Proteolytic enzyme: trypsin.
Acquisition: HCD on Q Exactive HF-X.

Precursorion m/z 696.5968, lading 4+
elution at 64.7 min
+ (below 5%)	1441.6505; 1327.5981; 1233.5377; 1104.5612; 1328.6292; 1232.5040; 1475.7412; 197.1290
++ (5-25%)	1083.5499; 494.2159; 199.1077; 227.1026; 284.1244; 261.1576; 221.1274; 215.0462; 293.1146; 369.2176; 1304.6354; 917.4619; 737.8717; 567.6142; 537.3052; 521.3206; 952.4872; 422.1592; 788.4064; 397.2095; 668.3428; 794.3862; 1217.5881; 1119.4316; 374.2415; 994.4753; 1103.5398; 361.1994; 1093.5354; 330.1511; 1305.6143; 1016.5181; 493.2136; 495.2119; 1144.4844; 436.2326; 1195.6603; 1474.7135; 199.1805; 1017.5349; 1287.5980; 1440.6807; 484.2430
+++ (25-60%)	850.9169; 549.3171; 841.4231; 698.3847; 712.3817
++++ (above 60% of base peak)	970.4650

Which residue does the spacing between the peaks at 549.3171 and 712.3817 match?
The two peaks differ by 163.0646; this matches tyrosine (Y), residue mass 163.0633.

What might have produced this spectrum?
HIQGIYEEIPEGLSNSVENHYLNK [99%]

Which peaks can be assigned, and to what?
| m/z | ion |
|---|---|
| 199.1077 | PE-CO internal |
| 227.1026 | PE internal |
| 261.1576 | y2 |
| 284.1244 | PEG internal |
| 293.1146 | YE internal |
| 361.1994 | b3-H2O |
| 374.2415 | y3 |
| 397.2095 | IPEG internal |
| 422.1592 | YEE internal |
| 436.2326 | b4 |
| 484.2430 | PEGLS internal |
| 521.3206 | a5 |
| 537.3052 | y4 |
| 549.3171 | b5 |
| 567.6142 | y15^3 |
| 712.3817 | b6 |
| 737.8717 | y13^2 |
| 788.4064 | y6 |
| 841.4231 | b7 |
| 850.9169 | y15^2 |
| 970.4650 | b8 |
| 1016.5181 | y8 |
| 1083.5499 | b9 |
| 1103.5398 | y9 |
| 1217.5881 | y10 |
| 1287.5980 | y11-NH3 |
| 1304.6354 | y11 |

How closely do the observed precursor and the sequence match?
Calc. m/z 696.5963, error +0.7 ppm.

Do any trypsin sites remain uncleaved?
None were missed.